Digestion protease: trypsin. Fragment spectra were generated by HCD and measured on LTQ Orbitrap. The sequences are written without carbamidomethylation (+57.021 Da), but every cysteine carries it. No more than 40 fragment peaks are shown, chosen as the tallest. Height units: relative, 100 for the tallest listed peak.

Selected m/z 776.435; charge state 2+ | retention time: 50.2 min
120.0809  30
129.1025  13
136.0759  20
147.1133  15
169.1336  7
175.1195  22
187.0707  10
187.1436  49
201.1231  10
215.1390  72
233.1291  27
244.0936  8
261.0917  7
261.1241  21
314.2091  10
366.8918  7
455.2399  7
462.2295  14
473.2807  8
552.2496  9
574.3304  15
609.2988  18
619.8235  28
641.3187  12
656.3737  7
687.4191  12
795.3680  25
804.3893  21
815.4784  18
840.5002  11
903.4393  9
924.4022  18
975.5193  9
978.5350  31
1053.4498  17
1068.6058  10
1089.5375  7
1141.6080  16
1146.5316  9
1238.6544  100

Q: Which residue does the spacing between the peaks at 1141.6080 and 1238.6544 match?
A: The gap comes to 97.0464. The residue that fits is proline (P), residue mass 97.0528.

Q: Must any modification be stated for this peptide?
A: No modifications to list.

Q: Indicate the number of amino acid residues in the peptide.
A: 13 amino acid residues.

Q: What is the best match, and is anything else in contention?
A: {"TLVPYYQLTQAVR": "secure, 99%"}

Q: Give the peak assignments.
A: 1238.6544 [y10], 215.1390 [b2], 187.1436 [a2], 978.5350 [b8], 619.8235 [y10^2], 233.1291 [internal PY-CO], 175.1195 [y1], 261.1241 [internal PY], 136.0759 [imm Y], 815.4784 [y7], 1141.6080 [y9], 574.3304 [b5], 687.4191 [y6], 314.2091 [b3], 552.2496 [internal PYYQ], 473.2807 [y4]

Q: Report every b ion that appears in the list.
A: b2, b3, b5 and b8.

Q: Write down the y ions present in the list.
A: y1, y4, y6, y7, y9 and y10.

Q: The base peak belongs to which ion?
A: That's y10 at m/z 1238.6544, in other words the last 10 residues (PYYQLTQAVR), charge 1+.